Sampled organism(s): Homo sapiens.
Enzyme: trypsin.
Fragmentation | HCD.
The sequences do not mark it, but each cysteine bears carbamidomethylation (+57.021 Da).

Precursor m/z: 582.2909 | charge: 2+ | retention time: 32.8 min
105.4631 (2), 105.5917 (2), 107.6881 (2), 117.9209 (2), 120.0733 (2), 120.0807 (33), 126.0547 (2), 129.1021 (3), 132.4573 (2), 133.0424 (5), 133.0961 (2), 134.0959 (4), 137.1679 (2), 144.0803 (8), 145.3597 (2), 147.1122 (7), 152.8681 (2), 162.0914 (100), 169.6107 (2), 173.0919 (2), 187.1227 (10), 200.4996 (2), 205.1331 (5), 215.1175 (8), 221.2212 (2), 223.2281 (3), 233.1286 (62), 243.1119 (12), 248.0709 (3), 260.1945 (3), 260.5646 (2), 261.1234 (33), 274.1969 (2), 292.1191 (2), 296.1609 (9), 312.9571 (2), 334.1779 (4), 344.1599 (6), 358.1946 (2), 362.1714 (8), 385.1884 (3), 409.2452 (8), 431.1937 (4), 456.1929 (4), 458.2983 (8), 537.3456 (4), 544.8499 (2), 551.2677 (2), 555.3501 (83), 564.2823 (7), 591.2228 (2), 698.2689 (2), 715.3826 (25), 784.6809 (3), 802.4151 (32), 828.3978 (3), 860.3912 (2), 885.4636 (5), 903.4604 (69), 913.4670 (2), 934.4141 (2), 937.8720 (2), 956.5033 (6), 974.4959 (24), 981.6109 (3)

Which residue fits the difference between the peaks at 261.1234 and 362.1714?
Gap of 101.0480 observed, consistent with residue mass 101.0477 for threonine (T).

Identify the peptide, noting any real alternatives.
(+42.01)-FATSCPPTIK (prob. 99%)

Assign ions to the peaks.
120.0807 imm. F, 129.1021 y1-H2O, 133.0424 imm. C(cam), 147.1122 y1, 162.0914 a1, 173.0919 int AT, 233.1286 a2, 243.1119 b2-H2O, 248.0709 int SC, 260.1945 y2, 261.1234 b2, 296.1609 int PPT, 334.1779 a3, 344.1599 b3-H2O, 358.1946 y6++, 362.1714 b3, 409.2452 int PPTI, 431.1937 b4-H2O, 456.1929 int CPPT, 458.2983 y4, 537.3456 y5-H2O, 555.3501 y5, 591.2228 b5-H2O, 715.3826 y6, 802.4151 y7, 903.4604 y8, 974.4959 y9

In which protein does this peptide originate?
Thyroglobulin (TG, P01266), residues 404 to 413.

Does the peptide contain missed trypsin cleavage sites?
No missed cleavages.

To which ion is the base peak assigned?
The annotation at m/z 162.0914 is a1, which stands for the first residue (F), charge 1+, minus CO.

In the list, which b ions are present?
b2 and b3.